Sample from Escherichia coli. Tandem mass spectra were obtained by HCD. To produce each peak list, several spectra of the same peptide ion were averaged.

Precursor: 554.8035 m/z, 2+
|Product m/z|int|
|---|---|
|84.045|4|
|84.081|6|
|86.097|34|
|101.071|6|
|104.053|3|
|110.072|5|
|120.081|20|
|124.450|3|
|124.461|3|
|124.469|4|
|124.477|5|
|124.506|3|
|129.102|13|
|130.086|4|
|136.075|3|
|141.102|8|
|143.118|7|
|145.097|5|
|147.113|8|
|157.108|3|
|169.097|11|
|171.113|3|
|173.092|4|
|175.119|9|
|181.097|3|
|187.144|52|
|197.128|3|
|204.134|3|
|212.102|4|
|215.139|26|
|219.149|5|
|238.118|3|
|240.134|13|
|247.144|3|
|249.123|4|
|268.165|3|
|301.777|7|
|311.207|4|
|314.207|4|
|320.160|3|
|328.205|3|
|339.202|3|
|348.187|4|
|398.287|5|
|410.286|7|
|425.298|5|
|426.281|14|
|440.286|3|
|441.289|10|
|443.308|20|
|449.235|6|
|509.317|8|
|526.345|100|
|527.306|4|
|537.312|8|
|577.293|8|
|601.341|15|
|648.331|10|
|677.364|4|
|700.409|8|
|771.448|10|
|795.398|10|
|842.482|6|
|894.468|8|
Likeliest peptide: TIVFAGATGSGK
Confidence: near certain
Modified residues: none | Molecular formula: C49H81N13O16 | Monoisotopic mass: 1107.5924 Da | Intensity explained: 37% | Order not fixed by the main ion series: T1-I2, G6-A7, G9-S10
Explained peaks: 187.144: a2 | 86.097: imm. L/I | 215.139: b2 | 120.081: imm. F | 129.102: y1-H2O | 795.398: y9 | 648.331: y8 | 147.113: y1 | 577.293: y7 | 894.468: y10 | 84.081: imm. K-NH3 | 449.235: y5 | 348.187: y4 | 130.086: y1-NH3 | 314.207: b3 | 197.128: b2-H2O | 204.134: y2